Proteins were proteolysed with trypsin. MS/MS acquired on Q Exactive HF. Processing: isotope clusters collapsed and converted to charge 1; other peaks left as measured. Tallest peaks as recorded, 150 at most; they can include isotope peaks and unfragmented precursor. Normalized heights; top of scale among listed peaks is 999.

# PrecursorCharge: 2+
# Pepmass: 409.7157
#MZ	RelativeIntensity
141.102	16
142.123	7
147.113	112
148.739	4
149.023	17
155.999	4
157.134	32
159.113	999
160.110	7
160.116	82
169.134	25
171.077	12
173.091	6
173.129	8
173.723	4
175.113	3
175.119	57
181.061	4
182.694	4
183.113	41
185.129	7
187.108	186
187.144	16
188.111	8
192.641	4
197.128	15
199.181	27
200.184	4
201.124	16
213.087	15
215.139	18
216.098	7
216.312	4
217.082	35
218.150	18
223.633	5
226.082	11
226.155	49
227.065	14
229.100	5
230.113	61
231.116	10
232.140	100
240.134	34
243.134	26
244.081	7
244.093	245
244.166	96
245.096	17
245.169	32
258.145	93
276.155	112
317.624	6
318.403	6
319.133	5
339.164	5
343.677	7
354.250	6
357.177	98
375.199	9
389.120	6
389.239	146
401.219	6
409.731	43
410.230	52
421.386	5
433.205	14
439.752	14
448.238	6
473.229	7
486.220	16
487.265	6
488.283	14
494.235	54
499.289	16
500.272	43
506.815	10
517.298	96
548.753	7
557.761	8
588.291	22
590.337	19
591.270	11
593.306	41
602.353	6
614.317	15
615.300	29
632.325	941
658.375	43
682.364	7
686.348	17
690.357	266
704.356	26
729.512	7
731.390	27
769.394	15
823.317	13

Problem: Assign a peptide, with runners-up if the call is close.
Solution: SVDQLEK, 99%

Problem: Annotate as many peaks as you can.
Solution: y1 at 147.11; a2 at 159.11; a2 iso1 at 160.12; b2 at 187.11; b2 iso1 at 188.11; LE-CO internal at 215.14; DQ-CO internal at 216.10; LE internal at 243.13; DQ internal at 244.09; DQ internal iso1 at 245.10; y2-H2O at 258.15; y2 at 276.16; DQL internal at 357.18; y3 at 389.24; DQLE internal at 486.22; y4-H2O at 499.29; y4-NH3 at 500.27; y4 at 517.30; y5-H2O at 614.32; y5-NH3 at 615.30; y5 at 632.33; y6 at 731.39

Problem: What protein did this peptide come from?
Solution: RNA cytidine acetyltransferase (Nat10, Q8K224), residues 876 to 882.